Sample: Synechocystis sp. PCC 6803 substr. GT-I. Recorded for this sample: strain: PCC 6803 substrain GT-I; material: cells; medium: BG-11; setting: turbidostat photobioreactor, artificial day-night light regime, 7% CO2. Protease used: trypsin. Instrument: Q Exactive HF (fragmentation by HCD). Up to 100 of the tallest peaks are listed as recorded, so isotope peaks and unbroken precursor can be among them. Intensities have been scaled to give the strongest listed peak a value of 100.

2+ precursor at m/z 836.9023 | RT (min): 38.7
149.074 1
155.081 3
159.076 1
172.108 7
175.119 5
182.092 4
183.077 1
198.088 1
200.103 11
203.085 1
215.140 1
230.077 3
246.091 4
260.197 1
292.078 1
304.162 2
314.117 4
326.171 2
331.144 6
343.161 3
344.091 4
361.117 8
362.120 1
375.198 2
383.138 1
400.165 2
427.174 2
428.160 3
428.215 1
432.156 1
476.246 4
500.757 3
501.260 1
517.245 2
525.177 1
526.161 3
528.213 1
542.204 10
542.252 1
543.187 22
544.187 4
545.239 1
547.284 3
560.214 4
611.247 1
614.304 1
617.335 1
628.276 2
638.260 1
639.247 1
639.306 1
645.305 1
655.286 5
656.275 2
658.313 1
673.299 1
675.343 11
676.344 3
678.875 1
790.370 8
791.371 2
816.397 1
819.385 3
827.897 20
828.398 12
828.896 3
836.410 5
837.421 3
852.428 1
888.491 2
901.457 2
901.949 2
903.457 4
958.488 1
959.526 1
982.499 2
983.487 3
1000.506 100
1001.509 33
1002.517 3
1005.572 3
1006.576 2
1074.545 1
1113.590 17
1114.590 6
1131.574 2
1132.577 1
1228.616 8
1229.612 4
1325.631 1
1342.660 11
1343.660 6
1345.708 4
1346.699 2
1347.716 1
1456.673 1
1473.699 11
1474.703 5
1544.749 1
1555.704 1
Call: QAMNDLPIDQATAER - 0.99
Modified residues: none; Formula: C68H113N21O26S; Mass error: +0.8 ppm; Intensity explained: 86%; Bond coverage: 14 of 14; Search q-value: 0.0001; Source protein: Heme oxygenase 1 (pbsA1, P72849); Organism: Synechocystis sp.; Stretches of unproven order: none
Explained peaks: y1 = 175.119, y2 = 304.162, y3 = 375.198, y4 = 476.246, y5 = 547.284, y6 = 675.343, y7 = 790.370, y8 = 903.457, y9 = 1000.506, y9++ = 500.757, y10 = 1113.590, y11 = 1228.616, y12 = 1342.660, y13 = 1473.699, y14 = 1544.749, b2 = 200.103, b3 = 331.144, b5 = 560.214, b6 = 673.299, y6-NH3 = 658.313, y9-H2O = 982.499, y9-NH3 = 983.487, y12-NH3 = 1325.631, y13-NH3 = 1456.673, b2-H2O = 182.092, b2-NH3 = 183.077, b3-NH3 = 314.117, b4-H2O = 427.174, b4-NH3 = 428.160, b5-H2O = 542.204, b5-NH3 = 543.187, b6-H2O = 655.286, b6-NH3 = 656.275, a2 = 172.108, a6 = 645.305, prec-H2O++ = 827.897, AM internal = 203.085, ND internal = 230.077, MN internal = 246.091, DLP internal = 326.171, NDL internal = 343.161, MND internal = 361.117, IDQA internal = 428.215, AMND internal = 432.156, MND internal isotope = 362.120, y9++ isotope = 501.260, b5-NH3 isotope = 544.187, y6 isotope = 676.344, y7 isotope = 791.371, prec-H2O++ isotope = 828.398, prec-H2O++ 2nd isotope = 828.896, y9 isotope = 1001.509, y9 2nd isotope = 1002.517, y10 isotope = 1114.590, y11 isotope = 1229.612, y12 isotope = 1343.660, y13 isotope = 1474.703